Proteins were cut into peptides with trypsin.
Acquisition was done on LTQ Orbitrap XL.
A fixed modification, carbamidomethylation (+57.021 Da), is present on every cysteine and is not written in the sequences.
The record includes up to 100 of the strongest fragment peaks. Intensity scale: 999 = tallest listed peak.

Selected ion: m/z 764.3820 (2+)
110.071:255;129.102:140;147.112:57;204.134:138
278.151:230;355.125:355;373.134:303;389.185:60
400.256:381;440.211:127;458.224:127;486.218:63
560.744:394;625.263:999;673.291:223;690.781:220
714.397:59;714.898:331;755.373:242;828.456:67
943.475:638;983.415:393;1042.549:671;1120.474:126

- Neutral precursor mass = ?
  1526.749 Da, i.e. (m/z − 1.00728) × 2.

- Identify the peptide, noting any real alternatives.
  EGADIVDANDKPVGK [high]

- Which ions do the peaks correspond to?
  129.102 (y1-18), 147.112 (y1), 204.134 (y2), 355.125 (b4-18), 373.134 (b4), 400.256 (y4), 458.224 (a5), 486.218 (b5), 755.373 (p-18(2+)), 828.456 (y8), 943.475 (y9), 1042.549 (y10)

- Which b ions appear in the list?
  b4 and b5.

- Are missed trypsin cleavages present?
  Missed sites: 0.